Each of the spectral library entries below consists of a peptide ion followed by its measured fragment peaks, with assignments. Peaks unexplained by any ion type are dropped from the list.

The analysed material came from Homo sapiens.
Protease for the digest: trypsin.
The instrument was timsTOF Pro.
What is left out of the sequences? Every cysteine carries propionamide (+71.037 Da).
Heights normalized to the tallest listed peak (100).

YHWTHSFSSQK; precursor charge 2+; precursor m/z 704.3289
257.161, 10% = y2-H2O; 273.138, 9% = a2; 301.132, 100% = b2; 354.159, 9% = b5-H2O^2
425.189, 12% = internal-HWT; 449.233, 13% = y4; 473.213, 12% = internal-THSF; 487.213, 29% = b3
554.268, 9% = y9^2; 588.257, 11% = b4; 596.306, 10% = y5; 614.281, 9% = y10-NH3^2
622.274, 9% = b10-H2O^2; 622.784, 13% = y10^2; 683.327, 8% = y6; 695.311, 30% = parent-H2O^2
725.311, 16% = b5; 794.342, 9% = b6-H2O; 802.381, 9% = y7-H2O; 820.401, 13% = y7
903.432, 9% = y8-H2O; 921.438, 46% = y8; 941.412, 8% = b7-H2O; 1089.505, 23% = y9-H2O
1107.517, 64% = y9; 1115.461, 8% = b9-H2O
P(correct): 99%

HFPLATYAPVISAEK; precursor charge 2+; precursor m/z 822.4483
257.140, 44% = a2; 282.182, 18% = internal-PLA; 285.137, 100% = b2; 434.226, 17% = y4
495.270, 11% = b4; 546.292, 6% = internal-PLATY; 547.315, 14% = y5; 566.310, 12% = b5
617.331, 8% = internal-PLATYA; 667.354, 12% = b6; 671.369, 5% = y13-H2O^2; 680.377, 18% = y13^2
680.881, 19% = y13^2+i; 743.430, 42% = y7; 744.904, 6% = y14-H2O^2; 753.910, 21% = y14^2
813.449, 9% = parent-H2O^2; 814.451, 23% = y8; 830.424, 10% = b7; 901.458, 10% = b8
977.525, 7% = y9; 978.520, 7% = y9+i; 1078.571, 20% = y10; 1097.573, 6% = b10
1149.614, 18% = y11; 1359.745, 96% = y13
P(correct): 99%

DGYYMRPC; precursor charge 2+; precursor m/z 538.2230
254.163, 2% = internal-RP; 290.120, 10% = y2; 336.121, 5% = b3; 429.193, 8% = y3-NH3
446.220, 18% = y3; 451.211, 6% = internal-YMR; 577.258, 50% = y4; 614.275, 2% = internal-YYMR
740.322, 100% = y5; 786.321, 6% = b6; 903.390, 10% = y6
P(correct): 99%

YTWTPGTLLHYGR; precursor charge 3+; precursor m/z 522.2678
260.141, 6% = internal-TW-CO; 265.119, 6% = b2; 266.636, 8% = y4^2; 288.134, 12% = internal-TW
395.201, 16% = y3; 458.753, 17% = y8^2; 498.278, 29% = y9-H2O^2; 507.283, 100% = y9^2
515.242, 6% = y4-NH3; 532.263, 87% = y4; 548.800, 10% = y10-H2O^2; 557.806, 36% = y10^2
645.350, 59% = y5; 758.430, 35% = y6; 859.485, 25% = y7; 916.497, 48% = y8
995.538, 7% = y9-H2O; 1013.549, 64% = y9; 1114.603, 16% = y10
P(correct): 99%

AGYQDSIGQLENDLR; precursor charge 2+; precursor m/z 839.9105
274.119, 4% = b3-H2O; 420.191, 11% = b4; 517.205, 8% = b5-H2O; 517.273, 19% = y4
518.195, 5% = b5-NH3; 535.217, 23% = b5; 622.245, 28% = b6; 646.310, 28% = y5
685.835, 7% = y12-NH3^2; 694.353, 9% = y12^2; 707.337, 9% = a7; 717.323, 28% = b7-H2O
735.335, 15% = b7; 759.398, 35% = y6; 774.347, 5% = b8-H2O; 775.877, 14% = y13^2
830.897, 12% = parent-H2O^2; 887.461, 20% = y7; 920.409, 9% = b9; 944.479, 100% = y8
1016.476, 14% = b10-NH3; 1057.563, 9% = y9; 1144.588, 11% = y10; 1259.617, 17% = y11
P(correct): 99%